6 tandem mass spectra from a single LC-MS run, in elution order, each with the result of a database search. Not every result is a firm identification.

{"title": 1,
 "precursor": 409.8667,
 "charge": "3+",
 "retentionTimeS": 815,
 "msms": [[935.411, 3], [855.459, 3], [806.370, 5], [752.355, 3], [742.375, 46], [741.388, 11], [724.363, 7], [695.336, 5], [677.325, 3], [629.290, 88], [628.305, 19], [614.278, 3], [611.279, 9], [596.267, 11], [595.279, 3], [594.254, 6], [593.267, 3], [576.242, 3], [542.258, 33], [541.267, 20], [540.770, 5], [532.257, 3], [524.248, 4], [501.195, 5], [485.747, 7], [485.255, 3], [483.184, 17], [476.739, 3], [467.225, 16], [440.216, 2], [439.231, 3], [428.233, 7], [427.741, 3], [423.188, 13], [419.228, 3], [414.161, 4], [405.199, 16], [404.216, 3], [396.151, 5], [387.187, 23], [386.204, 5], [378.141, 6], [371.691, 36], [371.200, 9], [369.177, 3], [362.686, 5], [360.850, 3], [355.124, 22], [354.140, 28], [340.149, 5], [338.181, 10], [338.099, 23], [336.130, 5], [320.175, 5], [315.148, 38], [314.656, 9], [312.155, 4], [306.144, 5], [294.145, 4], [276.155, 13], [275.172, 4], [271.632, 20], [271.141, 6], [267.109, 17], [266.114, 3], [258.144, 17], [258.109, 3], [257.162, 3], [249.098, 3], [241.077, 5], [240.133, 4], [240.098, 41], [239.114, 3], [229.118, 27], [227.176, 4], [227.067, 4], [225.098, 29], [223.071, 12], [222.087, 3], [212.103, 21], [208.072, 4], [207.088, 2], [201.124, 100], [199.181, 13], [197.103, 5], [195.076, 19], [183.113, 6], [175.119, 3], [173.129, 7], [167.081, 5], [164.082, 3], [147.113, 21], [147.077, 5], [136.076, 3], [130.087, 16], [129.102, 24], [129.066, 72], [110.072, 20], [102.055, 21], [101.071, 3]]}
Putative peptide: EQDLLSHEQ(deam)K
Confidence in the match: 75%
Explained peaks: 147.11 = y1 | 276.16 = y2 | 405.20 = y3 | 542.26 = y4 | 271.63 = y4++ | 629.29 = y5 | 315.15 = y5++ | 742.38 = y6 | 371.69 = y6++ | 855.46 = y7 | 428.23 = y7++ | 485.75 = y8++ | 258.11 = b2 | 129.10 = y1-H2O | 130.09 = y1-NH3 | 258.14 = y2-H2O | 387.19 = y3-H2O | 524.25 = y4-H2O | 611.28 = y5-H2O | 306.14 = y5-H2O++ | 724.36 = y6-H2O | 362.69 = y6-H2O++ | 419.23 = y7-H2O++ | 476.74 = y8-H2O++ | 540.77 = y9-H2O++ | 541.27 = y9-NH3++ | 240.10 = b2-H2O | 355.12 = b3-H2O | 806.37 = b7-NH3 | 935.41 = b8-NH3 | 102.06 = a1 | 173.13 = internal LS-CO | 183.11 = internal LS-H2O | 197.10 = internal SH-CO | 199.18 = internal LL-CO | 201.12 = internal LS | 207.09 = internal SH-H2O | 225.10 = internal SH | 227.18 = internal LL | 229.12 = internal DL | 239.11 = internal HE-CO | 249.10 = internal HE-H2O | 267.11 = internal HE | 320.18 = internal LSH-H2O | 336.13 = internal SHE-H2O | 338.18 = internal LSH | 354.14 = internal SHE | 378.14 = internal HEQ(deam)-H2O | 396.15 = internal HEQ(deam) | 467.23 = internal LSHE | 483.18 = internal SHEQ(deam) | 101.07 = Imm-Q | 110.07 = Imm-H

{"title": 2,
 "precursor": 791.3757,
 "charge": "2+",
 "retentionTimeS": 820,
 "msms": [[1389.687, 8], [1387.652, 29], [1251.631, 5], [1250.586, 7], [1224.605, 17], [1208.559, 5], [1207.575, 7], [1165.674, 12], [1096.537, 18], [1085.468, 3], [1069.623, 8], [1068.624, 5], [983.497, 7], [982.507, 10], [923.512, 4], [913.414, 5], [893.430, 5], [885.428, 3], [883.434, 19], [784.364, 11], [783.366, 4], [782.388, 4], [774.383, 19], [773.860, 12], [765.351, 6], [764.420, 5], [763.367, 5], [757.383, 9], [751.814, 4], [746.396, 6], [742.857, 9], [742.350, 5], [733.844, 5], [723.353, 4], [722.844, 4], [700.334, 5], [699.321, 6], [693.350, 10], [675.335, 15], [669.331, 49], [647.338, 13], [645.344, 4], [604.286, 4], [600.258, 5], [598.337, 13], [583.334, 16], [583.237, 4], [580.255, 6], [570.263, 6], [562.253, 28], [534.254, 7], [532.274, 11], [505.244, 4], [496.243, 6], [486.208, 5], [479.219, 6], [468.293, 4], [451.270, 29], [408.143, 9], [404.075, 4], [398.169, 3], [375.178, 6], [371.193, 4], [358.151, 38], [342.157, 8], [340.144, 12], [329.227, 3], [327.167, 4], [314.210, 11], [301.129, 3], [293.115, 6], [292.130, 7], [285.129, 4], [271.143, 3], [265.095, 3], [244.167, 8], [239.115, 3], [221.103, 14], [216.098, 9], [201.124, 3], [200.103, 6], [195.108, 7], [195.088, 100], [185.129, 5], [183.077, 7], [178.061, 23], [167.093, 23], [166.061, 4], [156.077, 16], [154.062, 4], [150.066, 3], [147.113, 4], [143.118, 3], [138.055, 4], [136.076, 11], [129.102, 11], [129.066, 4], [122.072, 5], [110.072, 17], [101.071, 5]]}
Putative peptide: GHYQNVVDVREEH
Confidence in the match: 99%
Molecular formula: C67H100N22O23 | Backbone bonds with an ion: 9 of 12 | Order not shown by the fragments: G1-H2, R10-E12
Explained peaks: 156.08 = y1 | 570.26 = y4 | 669.33 = y5 | 784.36 = y6 | 883.43 = y7 | 982.51 = y8 | 1096.54 = y9 | 1224.61 = y10 | 1387.65 = y11 | 195.09 = b2 | 358.15 = b3 | 486.21 = b4 | 600.26 = b5 | 699.32 = b6 | 913.41 = b8 | 1207.58 = y10-NH3 | 604.29 = y10-NH3++ | 340.14 = b3-H2O | 583.24 = b5-NH3 | 167.09 = a2 | 885.43 = a8 | 292.13 = internal YQ | 301.13 = internal HY | 505.24 = internal YQNV | 101.07 = Imm-Q | 110.07 = Imm-H | 136.08 = Imm-Y

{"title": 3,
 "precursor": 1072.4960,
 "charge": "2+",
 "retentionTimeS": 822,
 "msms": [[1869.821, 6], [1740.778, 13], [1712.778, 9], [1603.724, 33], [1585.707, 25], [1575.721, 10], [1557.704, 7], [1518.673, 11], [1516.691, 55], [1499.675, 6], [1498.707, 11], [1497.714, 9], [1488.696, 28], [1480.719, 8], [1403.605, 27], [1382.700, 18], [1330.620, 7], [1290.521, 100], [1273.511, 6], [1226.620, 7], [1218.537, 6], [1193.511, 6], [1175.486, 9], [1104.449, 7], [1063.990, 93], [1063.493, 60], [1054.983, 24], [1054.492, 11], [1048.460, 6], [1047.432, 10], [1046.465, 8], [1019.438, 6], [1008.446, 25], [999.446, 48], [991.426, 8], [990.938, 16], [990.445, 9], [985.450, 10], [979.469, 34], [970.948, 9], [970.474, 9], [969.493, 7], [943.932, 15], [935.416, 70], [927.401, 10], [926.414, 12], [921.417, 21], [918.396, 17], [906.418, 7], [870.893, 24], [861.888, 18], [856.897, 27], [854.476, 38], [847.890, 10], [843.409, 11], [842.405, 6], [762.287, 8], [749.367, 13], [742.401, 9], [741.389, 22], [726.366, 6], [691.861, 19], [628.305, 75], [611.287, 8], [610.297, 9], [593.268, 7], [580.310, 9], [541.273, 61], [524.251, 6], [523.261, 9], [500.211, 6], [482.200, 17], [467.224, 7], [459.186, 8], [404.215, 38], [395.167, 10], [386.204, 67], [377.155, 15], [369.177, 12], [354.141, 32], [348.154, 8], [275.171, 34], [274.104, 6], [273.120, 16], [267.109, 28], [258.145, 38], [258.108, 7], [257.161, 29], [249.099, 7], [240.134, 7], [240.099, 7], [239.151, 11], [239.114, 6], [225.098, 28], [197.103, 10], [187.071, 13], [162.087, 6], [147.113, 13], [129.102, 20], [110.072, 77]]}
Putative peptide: GESGQSTN(deam)REQDLLSHEQK
Confidence in the match: 99%
Molecular formula: C85H138N28O37 | Backbone bonds with an ion: 15 of 18 | Order not shown by the fragments: G1-E2, G4-Q5, S6-T7
Explained peaks: 147.11 = y1 | 275.17 = y2 | 404.22 = y3 | 541.27 = y4 | 628.31 = y5 | 741.39 = y6 | 854.48 = y7 | 969.49 = y8 | 1382.70 = y11 | 691.86 = y11++ | 1497.71 = y12 | 749.37 = y12++ | 843.41 = y14++ | 979.47 = y17++ | 187.07 = b2 | 274.10 = b3 | 459.19 = b5 | 762.29 = b8 | 918.40 = b9 | 1047.43 = b10 | 1175.49 = b11 | 1290.52 = b12 | 1403.61 = b13 | 1516.69 = b14 | 1603.72 = b15 | 1740.78 = b16 | 870.89 = b16++ | 1869.82 = b17 | 935.42 = b17++ | 999.45 = b18++ | 129.10 = y1-H2O | 257.16 = y2-H2O | 258.15 = y2-NH3 | 386.20 = y3-H2O | 523.26 = y4-H2O | 524.25 = y4-NH3 | 610.30 = y5-H2O | 611.29 = y5-NH3 | 1480.72 = y12-NH3 | 970.95 = y17-NH3++ | 1499.68 = b14-NH3 | 1585.71 = b15-H2O | 861.89 = b16-H2O++ | 926.41 = b17-H2O++ | 990.45 = b18-H2O++ | 990.94 = b18-NH3++ | 1019.44 = a10 | 1488.70 = a14 | 1575.72 = a15 | 1712.78 = a16 | 1063.49 = prec-H2O++ | 1063.99 = prec-NH3++ | 197.10 = internal SH-CO | 225.10 = internal SH | 239.11 = internal HE-CO | 240.10 = internal EQ-H2O | 249.10 = internal HE-H2O | 258.11 = internal EQ | 267.11 = internal HE | 273.12 = internal SGQ | 354.14 = internal SHE | 377.16 = internal HEQ-H2O | 395.17 = internal HEQ | 467.22 = internal LSHE | 482.20 = internal SHEQ | 110.07 = Imm-H | 1498.71 = y12 isotope

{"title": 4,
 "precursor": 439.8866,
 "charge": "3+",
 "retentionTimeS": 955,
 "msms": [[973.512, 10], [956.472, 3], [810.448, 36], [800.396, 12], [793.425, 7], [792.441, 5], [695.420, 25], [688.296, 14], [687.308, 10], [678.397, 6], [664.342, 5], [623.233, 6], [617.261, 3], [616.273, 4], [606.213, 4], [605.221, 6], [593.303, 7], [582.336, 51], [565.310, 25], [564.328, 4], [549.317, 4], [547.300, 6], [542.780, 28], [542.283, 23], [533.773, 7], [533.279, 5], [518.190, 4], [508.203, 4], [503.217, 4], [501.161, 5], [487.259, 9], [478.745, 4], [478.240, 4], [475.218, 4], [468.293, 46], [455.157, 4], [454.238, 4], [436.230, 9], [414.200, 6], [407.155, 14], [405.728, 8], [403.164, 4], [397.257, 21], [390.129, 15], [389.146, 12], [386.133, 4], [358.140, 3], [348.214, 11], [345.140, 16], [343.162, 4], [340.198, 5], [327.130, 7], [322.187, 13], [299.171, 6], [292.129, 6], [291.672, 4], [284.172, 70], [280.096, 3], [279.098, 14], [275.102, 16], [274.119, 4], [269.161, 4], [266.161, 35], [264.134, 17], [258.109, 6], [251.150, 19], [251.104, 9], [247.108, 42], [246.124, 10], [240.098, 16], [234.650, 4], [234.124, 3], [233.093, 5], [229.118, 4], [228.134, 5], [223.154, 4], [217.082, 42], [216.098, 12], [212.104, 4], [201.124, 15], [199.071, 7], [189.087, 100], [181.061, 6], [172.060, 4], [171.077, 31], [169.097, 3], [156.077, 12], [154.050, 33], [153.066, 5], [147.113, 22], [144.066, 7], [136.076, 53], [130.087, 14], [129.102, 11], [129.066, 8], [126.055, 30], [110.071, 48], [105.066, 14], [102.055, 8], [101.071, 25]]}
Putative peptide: SQ(deam)QYDLNALHK
Confidence in the match: 85%
Could also be: SQQ(deam)YDLNALHK, probability 15%
Molecular formula: C57H88N16O20 | Backbone bonds with an ion: 9 of 10 | Order not shown by the fragments: S1-Q2
Explained peaks (best match): 147.11 = y1 | 284.17 = y2 | 397.26 = y3 | 468.29 = y4 | 234.65 = y4++ | 582.34 = y5 | 291.67 = y5++ | 695.42 = y6 | 348.21 = y6++ | 810.45 = y7 | 405.73 = y7++ | 973.51 = y8 | 487.26 = y8++ | 217.08 = b2 | 345.14 = b3 | 508.20 = b4 | 623.23 = b5 | 129.10 = y1-H2O | 130.09 = y1-NH3 | 266.16 = y2-H2O | 565.31 = y5-NH3 | 678.40 = y6-NH3 | 792.44 = y7-H2O | 793.43 = y7-NH3 | 478.75 = y8-NH3++ | 542.28 = y9-H2O++ | 542.78 = y9-NH3++ | 199.07 = b2-H2O | 327.13 = b3-H2O | 605.22 = b5-H2O | 189.09 = a2 | 201.12 = internal DL-CO | 223.15 = internal LH-CO | 228.13 = internal LN | 229.12 = internal DL | 251.10 = internal YD-CO | 251.15 = internal LH | 258.11 = internal Q(deam)Q | 264.13 = internal QY-CO | 279.10 = internal YD | 292.13 = internal QY | 299.17 = internal LNA | 322.19 = internal ALH | 343.16 = internal DLN | 407.16 = internal QYD | 414.20 = internal DLNA | 436.23 = internal NALH | 101.07 = Imm-Q | 110.07 = Imm-H | 136.08 = Imm-Y

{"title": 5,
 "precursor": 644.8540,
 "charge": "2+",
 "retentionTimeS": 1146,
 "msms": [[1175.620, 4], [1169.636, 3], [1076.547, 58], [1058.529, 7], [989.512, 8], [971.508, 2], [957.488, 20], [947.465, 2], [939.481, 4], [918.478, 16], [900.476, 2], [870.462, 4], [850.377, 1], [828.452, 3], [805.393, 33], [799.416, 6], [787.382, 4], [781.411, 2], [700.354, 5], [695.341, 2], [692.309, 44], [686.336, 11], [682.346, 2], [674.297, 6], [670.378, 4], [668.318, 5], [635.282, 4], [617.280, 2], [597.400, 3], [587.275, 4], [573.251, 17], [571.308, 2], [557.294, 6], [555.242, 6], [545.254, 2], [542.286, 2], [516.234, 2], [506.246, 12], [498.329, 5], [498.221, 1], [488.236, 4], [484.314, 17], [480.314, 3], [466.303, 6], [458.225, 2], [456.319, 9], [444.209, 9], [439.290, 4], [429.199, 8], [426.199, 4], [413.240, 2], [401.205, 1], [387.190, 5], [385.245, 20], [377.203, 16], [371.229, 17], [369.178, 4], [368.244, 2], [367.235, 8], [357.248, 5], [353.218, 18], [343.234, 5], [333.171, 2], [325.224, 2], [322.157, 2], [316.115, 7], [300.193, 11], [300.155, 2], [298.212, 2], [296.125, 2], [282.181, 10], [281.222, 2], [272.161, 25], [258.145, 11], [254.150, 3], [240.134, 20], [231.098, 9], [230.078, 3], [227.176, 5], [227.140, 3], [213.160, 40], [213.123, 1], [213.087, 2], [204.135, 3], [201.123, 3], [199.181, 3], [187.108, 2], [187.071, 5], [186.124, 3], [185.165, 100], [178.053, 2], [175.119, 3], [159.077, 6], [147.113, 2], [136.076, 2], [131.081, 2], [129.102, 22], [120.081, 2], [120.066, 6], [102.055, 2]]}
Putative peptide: LVSALIGEEKET
Confidence in the match: 99%
Molecular formula: C56H97N13O21 | Backbone bonds with an ion: 10 of 11 | Order not shown by the fragments: K10-E11
Explained peaks: 120.07 = y1 | 377.20 = y3 | 506.25 = y4 | 635.28 = y5 | 692.31 = y6 | 805.39 = y7 | 918.48 = y8 | 989.51 = y9 | 1076.55 = y10 | 1175.62 = y11 | 213.16 = b2 | 300.19 = b3 | 371.23 = b4 | 484.31 = b5 | 597.40 = b6 | 1169.64 = b11 | 102.06 = y1-H2O | 231.10 = y2-H2O | 488.24 = y4-H2O | 617.28 = y5-H2O | 674.30 = y6-H2O | 787.38 = y7-H2O | 900.48 = y8-H2O | 971.51 = y9-H2O | 1058.53 = y10-H2O | 282.18 = b3-H2O | 353.22 = b4-H2O | 466.30 = b5-H2O | 185.17 = a2 | 343.23 = a4 | 456.32 = a5 | 131.08 = internal SA-CO | 159.08 = internal SA | 187.07 = internal GE | 187.11 = internal VS | 199.18 = internal LI-CO | 227.18 = internal LI | 240.13 = internal EK-H2O | 254.15 = internal SAL-H2O | 258.15 = internal EK | 272.16 = internal SAL | 298.21 = internal ALI | 300.16 = internal IGE | 316.12 = internal GEE | 369.18 = internal EEK-H2O | 385.25 = internal SALI | 387.19 = internal EEK | 413.24 = internal LIGE | 429.20 = internal IGEE | 444.21 = internal GEEK

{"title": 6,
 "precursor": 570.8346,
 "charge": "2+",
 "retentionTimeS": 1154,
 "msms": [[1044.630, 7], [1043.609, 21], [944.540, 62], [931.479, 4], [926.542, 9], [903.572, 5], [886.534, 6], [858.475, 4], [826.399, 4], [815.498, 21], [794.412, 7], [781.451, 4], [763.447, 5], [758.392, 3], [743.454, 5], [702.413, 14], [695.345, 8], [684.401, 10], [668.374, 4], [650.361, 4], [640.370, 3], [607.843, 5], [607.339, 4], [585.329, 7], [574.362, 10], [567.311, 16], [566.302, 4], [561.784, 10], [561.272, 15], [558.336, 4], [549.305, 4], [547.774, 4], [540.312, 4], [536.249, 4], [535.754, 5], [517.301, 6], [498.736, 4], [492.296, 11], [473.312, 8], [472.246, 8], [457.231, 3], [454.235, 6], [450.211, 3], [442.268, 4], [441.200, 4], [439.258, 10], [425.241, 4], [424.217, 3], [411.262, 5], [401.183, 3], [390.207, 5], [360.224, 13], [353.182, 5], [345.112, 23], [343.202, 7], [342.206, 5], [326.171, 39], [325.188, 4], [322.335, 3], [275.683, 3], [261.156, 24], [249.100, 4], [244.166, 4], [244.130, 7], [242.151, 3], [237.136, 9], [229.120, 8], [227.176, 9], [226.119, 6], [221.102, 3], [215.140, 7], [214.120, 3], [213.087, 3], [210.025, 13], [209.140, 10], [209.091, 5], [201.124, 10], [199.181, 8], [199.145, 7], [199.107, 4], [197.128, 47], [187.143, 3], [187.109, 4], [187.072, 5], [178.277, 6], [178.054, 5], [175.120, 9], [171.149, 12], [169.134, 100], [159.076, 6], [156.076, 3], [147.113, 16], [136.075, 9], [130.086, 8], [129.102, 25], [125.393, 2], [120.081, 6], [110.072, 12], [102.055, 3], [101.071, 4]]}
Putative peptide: PVEIQTLVNK
Confidence in the match: 99%
Molecular formula: C51H89N13O16 | Backbone bonds with an ion: 9 of 9 | Order not shown by the fragments: none
Explained peaks: 147.11 = y1 | 261.16 = y2 | 360.22 = y3 | 473.31 = y4 | 574.36 = y5 | 702.41 = y6 | 815.50 = y7 | 944.54 = y8 | 1043.61 = y9 | 197.13 = b2 | 326.17 = b3 | 439.26 = b4 | 567.31 = b5 | 781.45 = b7 | 129.10 = y1-H2O | 130.09 = y1-NH3 | 244.13 = y2-NH3 | 343.20 = y3-NH3 | 684.40 = y6-H2O | 926.54 = y8-H2O | 549.31 = b5-H2O | 169.13 = a2 | 411.26 = a4 | 187.14 = internal TL-CO | 201.12 = internal VE-CO | 214.12 = internal VN | 215.14 = internal TL | 229.12 = internal VE | 242.15 = internal IQ | 442.27 = internal QTLV | 101.07 = Imm-Q | 102.06 = Imm-E

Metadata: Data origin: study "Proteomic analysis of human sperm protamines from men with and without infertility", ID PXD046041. Sample source (organism): Homo sapiens. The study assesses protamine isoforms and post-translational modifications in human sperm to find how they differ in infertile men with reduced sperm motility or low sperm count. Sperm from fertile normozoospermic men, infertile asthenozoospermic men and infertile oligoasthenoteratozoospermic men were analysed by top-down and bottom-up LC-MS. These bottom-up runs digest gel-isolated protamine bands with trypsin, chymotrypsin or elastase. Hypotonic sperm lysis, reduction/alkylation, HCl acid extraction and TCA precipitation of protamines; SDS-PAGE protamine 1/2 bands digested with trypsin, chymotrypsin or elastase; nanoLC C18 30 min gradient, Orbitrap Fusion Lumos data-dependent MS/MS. Conditions of this sample: material: sperm; extract: acid-extracted protamines, gel bands of protamine 1 and 2. Proteins were cut into peptides with trypsin. Tandem mass spectra were obtained on Orbitrap Fusion Lumos.